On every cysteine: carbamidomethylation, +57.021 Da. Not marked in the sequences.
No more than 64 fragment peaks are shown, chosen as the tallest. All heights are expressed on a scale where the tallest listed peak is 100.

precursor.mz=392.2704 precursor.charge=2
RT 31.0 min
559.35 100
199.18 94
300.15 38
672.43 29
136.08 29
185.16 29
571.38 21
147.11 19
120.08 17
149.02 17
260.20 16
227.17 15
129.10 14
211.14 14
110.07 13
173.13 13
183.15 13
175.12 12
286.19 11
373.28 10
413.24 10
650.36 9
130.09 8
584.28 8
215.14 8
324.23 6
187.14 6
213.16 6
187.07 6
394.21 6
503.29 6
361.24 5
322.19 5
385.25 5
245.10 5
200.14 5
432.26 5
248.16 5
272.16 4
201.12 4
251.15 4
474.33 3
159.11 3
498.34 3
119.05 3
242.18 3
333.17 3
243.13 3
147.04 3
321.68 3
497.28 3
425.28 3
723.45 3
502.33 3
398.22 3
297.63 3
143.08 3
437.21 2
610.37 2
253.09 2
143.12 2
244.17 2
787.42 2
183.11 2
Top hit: VLPLLTK - strong
PTMs: none
Monoisotopic mass: 782.5266 Da
Precursor mass error: -0.4 ppm
Cleavages seen: 5 of 6
Neutral mass: 782.526 Da
Order taken from the database: V1-L2
Interpreted peaks: 129.10 [y1-H2O], 130.09 [y1-NH3], 147.11 [y1], 185.16 [a2], 213.16 [b2], 248.16 [y2], 286.19 [y5^2+], 361.24 [y3], 474.33 [y4], 571.38 [y5]
Likely also present: YNIHFAGLSR [z=3] - 175.12 [y1], 432.26 [y4], 503.29 [y5], 650.36 [y6], 787.42 [y7]

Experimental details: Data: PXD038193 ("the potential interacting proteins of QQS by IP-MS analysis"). Material from Arabidopsis thaliana was analysed. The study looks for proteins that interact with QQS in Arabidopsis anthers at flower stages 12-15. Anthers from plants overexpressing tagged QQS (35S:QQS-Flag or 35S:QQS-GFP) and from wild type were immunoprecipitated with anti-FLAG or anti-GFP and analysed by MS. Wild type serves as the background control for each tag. The sample: material: anthers; time: flower stage 12-15; genotype: wild type; extract: anti-FLAG immunoprecipitation. Protease: trypsin. Spectra from LTQ, fragmentation method HCD.